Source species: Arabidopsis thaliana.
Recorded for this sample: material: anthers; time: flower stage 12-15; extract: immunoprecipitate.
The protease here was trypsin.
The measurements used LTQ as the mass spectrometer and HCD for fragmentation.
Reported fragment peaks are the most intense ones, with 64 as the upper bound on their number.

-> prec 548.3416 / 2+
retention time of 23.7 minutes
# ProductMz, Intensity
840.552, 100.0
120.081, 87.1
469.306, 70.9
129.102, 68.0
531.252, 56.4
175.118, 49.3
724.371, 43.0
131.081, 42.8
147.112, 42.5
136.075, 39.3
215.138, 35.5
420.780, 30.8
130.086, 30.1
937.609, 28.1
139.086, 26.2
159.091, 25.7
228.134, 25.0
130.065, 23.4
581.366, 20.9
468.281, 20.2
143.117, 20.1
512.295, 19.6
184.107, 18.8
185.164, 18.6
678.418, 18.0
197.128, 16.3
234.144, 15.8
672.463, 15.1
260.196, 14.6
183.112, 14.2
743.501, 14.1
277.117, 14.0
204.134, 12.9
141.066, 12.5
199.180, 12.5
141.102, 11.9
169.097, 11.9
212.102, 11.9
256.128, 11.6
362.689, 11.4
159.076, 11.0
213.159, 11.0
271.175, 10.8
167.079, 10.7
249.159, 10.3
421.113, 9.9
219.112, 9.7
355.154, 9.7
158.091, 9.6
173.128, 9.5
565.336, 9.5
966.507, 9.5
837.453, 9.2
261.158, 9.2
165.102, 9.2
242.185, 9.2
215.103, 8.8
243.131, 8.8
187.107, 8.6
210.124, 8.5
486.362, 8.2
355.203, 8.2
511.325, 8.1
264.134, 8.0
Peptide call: (+57.02)-TPPASVLLLK
Assignment confidence: strong
Calculated monoisotopic mass: 1094.6699 Da
Precursor mass error: -1.2 ppm
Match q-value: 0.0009
Precursor neutral mass: 1094.669 Da
Marked peaks:
840.552	y8
469.306	y9++
129.102	y1-H2O
131.081	a1
147.112	y1
420.780	y8++
130.086	y1-NH3
937.609	y9
228.134	a2
581.366	internal-PASVLL
468.281	internal-PASVL
672.463	y6
260.196	y2
743.501	y7
256.128	b2
159.076	b1
565.336	internal-PPASVL
242.185	y2-H2O
486.362	y4